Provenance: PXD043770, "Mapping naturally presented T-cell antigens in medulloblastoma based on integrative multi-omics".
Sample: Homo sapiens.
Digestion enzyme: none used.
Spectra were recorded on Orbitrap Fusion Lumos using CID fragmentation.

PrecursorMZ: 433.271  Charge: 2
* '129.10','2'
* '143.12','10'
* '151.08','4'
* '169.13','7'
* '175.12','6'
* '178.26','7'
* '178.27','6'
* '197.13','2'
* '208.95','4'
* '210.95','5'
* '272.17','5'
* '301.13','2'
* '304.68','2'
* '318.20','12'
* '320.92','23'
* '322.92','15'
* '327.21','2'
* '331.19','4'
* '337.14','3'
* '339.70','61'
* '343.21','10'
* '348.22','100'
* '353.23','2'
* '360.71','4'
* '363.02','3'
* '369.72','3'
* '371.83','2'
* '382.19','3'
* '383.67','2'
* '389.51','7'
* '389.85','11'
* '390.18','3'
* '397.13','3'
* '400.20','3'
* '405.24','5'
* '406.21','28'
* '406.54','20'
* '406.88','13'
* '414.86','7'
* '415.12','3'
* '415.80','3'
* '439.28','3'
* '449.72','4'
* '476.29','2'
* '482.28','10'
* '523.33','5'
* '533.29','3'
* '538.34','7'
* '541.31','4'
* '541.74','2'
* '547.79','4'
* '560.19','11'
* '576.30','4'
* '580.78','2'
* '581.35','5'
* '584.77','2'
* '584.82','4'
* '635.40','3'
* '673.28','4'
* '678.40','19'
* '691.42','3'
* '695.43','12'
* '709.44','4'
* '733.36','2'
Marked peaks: {"175.12": "y_1", "272.17": "y_2", "343.21": "y_3", "695.43": "y_6", "348.22": "y_6 2+", "523.33": "b_5", "691.42": "b_7", "482.28": "y_4-NH3", "581.35": "y_5-NH3", "678.40": "y_6-NH3", "339.70": "y_6-NH3 2+", "143.12": "a_2", "169.13": "int(PV-CO)", "197.13": "int(PV)", "353.23": "int(PVR)"}
Proposed peptide: GIPVRAPR (confidence 0.95)
Elemental formula: C38H68N14O9 | Matched intensity: 48% | Bond coverage: 4 of 7 | From protein: Neuropeptide W (NPW, Q8N729) | Location: 109-116 | Taxon: Homo sapiens | Residues the ladder does not order: G1-I2, P3-R5